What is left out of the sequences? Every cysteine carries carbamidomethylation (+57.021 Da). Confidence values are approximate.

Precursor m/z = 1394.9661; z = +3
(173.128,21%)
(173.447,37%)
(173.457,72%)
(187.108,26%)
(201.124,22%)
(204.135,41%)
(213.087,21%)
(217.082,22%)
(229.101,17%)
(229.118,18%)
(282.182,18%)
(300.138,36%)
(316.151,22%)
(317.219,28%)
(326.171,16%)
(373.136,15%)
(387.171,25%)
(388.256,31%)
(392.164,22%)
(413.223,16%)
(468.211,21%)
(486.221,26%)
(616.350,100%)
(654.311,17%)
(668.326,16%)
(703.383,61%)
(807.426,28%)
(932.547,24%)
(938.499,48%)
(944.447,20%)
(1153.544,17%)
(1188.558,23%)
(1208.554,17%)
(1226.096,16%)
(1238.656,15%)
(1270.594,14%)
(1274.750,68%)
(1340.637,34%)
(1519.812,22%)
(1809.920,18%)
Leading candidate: VSIDTSSLQYENDDIM[+15.9949]RPQFGEDYGIACCVSPMAIGK
Posterior probability: 60%
Competing matches: n/a
Precursor neutral mass: 4181.876 Da
Fragment matches:
187.108	b2+
204.135	y2+
282.182	b3-H2O+
300.138	PMA internal
316.151	SID internal
317.219	y3+
387.171	SPMA internal
388.256	y4+
413.223	PMAI internal
616.350	y6+
703.383	y7+

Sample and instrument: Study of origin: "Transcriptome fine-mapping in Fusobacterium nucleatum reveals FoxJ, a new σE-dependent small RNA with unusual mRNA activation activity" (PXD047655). Sample source (organism): Fusobacterium nucleatum subsp. nucleatum ATCC 23726. The sample: strain: ATCC 23726; material: cells; genome: NZ_CP028109.1. Proteins were proteolysed with trypsin. Recorded with HCD fragmentation (instrument: Orbitrap Fusion).